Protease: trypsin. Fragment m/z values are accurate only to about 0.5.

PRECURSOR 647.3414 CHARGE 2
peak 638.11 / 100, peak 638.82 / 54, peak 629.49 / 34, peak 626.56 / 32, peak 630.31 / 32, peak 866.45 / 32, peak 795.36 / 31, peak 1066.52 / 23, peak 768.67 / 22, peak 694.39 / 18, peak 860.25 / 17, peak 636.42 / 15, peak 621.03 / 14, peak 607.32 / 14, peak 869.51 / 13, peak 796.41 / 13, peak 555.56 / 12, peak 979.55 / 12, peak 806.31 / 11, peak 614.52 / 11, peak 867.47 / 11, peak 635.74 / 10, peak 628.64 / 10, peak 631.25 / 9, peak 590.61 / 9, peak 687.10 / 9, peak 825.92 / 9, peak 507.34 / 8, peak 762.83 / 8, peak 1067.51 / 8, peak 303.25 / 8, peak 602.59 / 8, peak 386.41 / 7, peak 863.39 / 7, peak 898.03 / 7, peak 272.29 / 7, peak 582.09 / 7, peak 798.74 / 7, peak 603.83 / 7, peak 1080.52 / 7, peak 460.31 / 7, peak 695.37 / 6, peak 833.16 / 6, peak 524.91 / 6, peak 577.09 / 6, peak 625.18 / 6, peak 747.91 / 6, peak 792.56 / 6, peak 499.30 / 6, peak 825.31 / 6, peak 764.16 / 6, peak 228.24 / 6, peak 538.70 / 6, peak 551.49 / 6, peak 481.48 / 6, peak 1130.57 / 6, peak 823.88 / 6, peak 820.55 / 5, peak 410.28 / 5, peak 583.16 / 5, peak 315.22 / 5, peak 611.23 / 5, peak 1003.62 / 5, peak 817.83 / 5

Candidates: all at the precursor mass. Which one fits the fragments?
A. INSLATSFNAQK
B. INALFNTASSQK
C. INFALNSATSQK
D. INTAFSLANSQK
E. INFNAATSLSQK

Best fit: A
For the b and y ions, the match counts are 12 for A, 4 for B, 5 for C, 3 for D and 5 for E.

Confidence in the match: 99%
Fragment ions: 228.24: b2; 315.22: b3; 410.28: b4-H2O; 460.31: y4; 499.30: b5; 607.32: y5; 638.11: p-H2O^2; 694.39: y6; 695.37: y6 isotope; 795.36: y7; 796.41: y7 isotope; 866.45: y8; 867.47: y8 isotope; 979.55: y9; 1066.52: y10; 1067.51: y10 isotope; 1130.57: b11-NH3